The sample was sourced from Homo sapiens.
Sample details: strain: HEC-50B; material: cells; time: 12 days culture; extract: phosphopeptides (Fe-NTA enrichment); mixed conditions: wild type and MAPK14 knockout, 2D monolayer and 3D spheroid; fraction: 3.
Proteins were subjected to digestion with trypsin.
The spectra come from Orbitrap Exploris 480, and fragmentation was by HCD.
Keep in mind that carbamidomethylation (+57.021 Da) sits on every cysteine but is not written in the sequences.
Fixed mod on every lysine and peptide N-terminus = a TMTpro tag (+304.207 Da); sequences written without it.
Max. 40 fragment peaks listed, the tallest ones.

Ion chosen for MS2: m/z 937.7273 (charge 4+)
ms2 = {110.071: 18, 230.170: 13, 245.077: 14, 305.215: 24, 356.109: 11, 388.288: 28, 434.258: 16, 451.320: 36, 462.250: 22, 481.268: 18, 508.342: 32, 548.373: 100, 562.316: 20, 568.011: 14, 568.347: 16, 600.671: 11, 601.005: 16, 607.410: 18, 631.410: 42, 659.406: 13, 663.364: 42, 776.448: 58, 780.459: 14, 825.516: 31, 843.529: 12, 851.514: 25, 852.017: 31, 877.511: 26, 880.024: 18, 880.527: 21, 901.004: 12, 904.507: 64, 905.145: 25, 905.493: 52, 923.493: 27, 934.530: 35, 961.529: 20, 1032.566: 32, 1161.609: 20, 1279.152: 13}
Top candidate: EQTLQGAEEDEDLEGPPSYKPPT[+79.9663]PK
Estimated confidence: 99%
Modified residues: phosphorylation on T23 | Chemical formula: C143[13C]21H259N32[15N]6O58P | Calculated mass: 3746.8750 Da | Explained intensity: 69% | Backbone bonds with an ion: 12 of 24 | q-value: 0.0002 | Protein: Nectin-2 (NECTIN2, Q92692) | Measured neutral mass: 3746.880 Da
Labelled peaks: 451.320: y1, 548.373: y2, 923.493: y5, 462.250: y5^2+, 600.671: y10^3+, 434.258: b1, 562.316: b2, 663.364: b3, 776.448: b4, 904.507: b5, 961.529: b6, 1032.566: b7, 1161.609: b8, 631.410: y3-H3PO4, 825.516: y5-H3PO4, 851.514: y10-H3PO4^2+, 880.024: y11-H3PO4^2+, 245.077: int. ED, 780.459: int. PSYK, 877.511: int. PPSYK, 305.215: cleaved tag, 601.005: y10^3+ iso1, 852.017: y10-H3PO4^2+ iso1, 880.527: y11-H3PO4^2+ iso1